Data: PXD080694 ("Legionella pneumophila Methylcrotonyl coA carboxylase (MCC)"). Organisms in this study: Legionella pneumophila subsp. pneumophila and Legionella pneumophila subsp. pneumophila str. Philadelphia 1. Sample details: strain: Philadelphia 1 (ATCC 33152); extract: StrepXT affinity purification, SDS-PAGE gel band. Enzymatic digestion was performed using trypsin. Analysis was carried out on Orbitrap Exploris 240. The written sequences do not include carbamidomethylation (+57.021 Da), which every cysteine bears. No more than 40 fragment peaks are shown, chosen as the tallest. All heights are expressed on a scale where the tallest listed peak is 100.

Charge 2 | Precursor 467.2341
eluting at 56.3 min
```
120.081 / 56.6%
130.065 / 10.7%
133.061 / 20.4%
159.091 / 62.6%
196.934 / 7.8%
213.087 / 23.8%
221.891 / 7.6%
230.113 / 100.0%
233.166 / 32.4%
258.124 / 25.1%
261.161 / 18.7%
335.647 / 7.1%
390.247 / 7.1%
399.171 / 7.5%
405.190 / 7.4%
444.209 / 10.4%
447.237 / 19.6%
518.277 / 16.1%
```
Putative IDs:
1) FLWAWPN (50%)
2) FIWAWPN (50%)
Observed mass: 932.454 Da
Annotated peaks for the first candidate: 230.113: y2; 159.091: Imm-W; 120.081: Imm-F; 233.166: a2; 258.124: WA internal; 213.087: y2-NH3; 133.061: y1; 447.237: b3; 261.161: b2; 518.277: b4; 399.171: y3-NH3